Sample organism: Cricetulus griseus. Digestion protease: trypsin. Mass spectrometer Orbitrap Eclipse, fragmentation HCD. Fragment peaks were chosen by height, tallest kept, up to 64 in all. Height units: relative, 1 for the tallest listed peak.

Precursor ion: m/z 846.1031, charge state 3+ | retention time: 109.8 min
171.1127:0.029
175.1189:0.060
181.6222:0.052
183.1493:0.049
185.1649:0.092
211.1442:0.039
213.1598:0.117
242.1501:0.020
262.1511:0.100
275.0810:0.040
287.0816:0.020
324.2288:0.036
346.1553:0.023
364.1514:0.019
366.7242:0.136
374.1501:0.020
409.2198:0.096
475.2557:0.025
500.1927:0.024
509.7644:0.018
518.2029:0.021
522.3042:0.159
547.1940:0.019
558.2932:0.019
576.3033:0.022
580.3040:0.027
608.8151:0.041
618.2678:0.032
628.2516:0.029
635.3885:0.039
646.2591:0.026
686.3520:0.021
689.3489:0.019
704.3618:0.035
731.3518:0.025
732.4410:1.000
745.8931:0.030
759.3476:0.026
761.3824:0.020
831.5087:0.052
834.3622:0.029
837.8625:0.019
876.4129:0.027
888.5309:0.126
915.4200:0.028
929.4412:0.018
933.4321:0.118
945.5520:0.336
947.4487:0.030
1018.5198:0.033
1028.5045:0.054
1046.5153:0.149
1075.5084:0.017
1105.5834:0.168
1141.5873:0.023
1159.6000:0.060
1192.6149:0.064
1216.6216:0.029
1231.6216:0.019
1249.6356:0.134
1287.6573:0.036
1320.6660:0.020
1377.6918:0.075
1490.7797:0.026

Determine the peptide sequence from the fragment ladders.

Neutral mass 2535.287 Da (precursor m/z 846.1031, 3+).

Start at 19.018 (water plus a proton) and follow the y series from the C-terminus:
y1 175.1189: +156.1011 = R
y2 262.1511: +87.0322 = S
y3 409.2198: +147.0687 = F
y4 522.3042: +113.0844 = L/I
y5 635.3885: +113.0843 = L/I
y6 732.4410: +97.0525 = P
y7 831.5087: +99.0677 = V
y8 888.5309: +57.0222 = G
y9 945.5520: +57.0211 = G
y10 1105.5834: +160.0314 = C(+57.02)
y11 1192.6149: +87.0315 = S
y12 1249.6356: +57.0207 = G
y13 1320.6660: +71.0304 = A
y14 1377.6918: +57.0258 = G
y15 1490.7797: +113.0879 = L/I
The whole peptide (MH+) lies 1045.52 above the last y ion, matching a gap, left open

b ladder (N-terminus first), start = proton (1.007):
b2 213.1598: +212.1525 = a gap consistent with L/I + V
b4 475.2557: +262.0959 = a gap consistent with D + F, or M + M
b5 576.3033: +101.0476 = T
b6 704.3618: +128.0585 = Q
b7 761.3824: +57.0206 = G
b8 876.4129: +115.0305 = D
b9 933.4321: +57.0192 = G
b10 1046.5153: +113.0832 = L/I
b11 1159.6000: +113.0847 = L/I
b12 1216.6216: +57.0216 = G
b13 1287.6573: +71.0357 = A

Partial sequence: <gap 212.1525><gap 262.0959>TQGDGLLGAGSC[+57.0215]GGVPLLFSR. Leu and Ile weigh the same, so both are written L.

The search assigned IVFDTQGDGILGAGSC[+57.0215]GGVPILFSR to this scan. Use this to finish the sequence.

- IV: calculated 212.152, observed 212.1525
- FD: calculated 262.095, observed 262.0959
Whole peptide: calculated 2535.279 Da, measured 2535.287.

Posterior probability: 0.99
Assignments:
y1: 175.1189
y2: 262.1511
y3: 409.2198
y4: 522.3042
y5: 635.3885
y6: 732.4410
y6^2+: 366.7242
y7: 831.5087
y8: 888.5309
y9: 945.5520
y10: 1105.5834
y11: 1192.6149
y12: 1249.6356
y13: 1320.6660
y14: 1377.6918
y14^2+: 689.3489
y15: 1490.7797
y15^2+: 745.8931
b2: 213.1598
b4: 475.2557
b5: 576.3033
b6: 704.3618
b7: 761.3824
b8: 876.4129
b9: 933.4321
b10: 1046.5153
b11: 1159.6000
b12: 1216.6216
b13: 1287.6573
y12-H2O: 1231.6216
b5-H2O: 558.2932
b6-H2O: 686.3520
b9-H2O: 915.4200
b10-H2O: 1028.5045
b11-H2O: 1141.5873
a2: 185.1649
a10: 1018.5198
int GI: 171.1127
int PI-CO: 183.1493
int PI: 211.1442
int LGA: 242.1501
int C[+57.0215]GG: 275.0810
int PIL: 324.2288
int FDT: 364.1514
int C[+57.0215]GGV: 374.1501